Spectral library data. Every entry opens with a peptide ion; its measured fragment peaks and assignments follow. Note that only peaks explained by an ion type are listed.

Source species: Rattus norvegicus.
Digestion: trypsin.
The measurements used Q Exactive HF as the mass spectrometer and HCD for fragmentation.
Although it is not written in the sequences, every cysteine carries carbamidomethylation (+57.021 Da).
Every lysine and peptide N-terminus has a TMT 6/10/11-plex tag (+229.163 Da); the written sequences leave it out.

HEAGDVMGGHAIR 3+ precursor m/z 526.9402
(102.056 15) = immonium E
(104.053 23) = immonium M
(110.072 89) = immonium H
(112.087 14) = immonium R-NH3
(158.093 11) = y1-NH3+
(175.119 79) = y1+
(230.171 84) = intact tag
(248.644 7) = b2++
(284.160 8) = b3++
(288.201 7) = y2+
(312.671 10) = b4++
(359.242 19) = y3+
(367.231 15) = b1+
(370.182 76) = b5++
(371.196 18) = y7++
(496.280 21) = b2+
(553.324 11) = y5+
(567.305 8) = b3+
(610.344 100) = y6+
(739.359 92) = b5+
(741.384 59) = y7+
(838.425 32) = b6+
(840.444 12) = y8+
Chance of being right: 0.99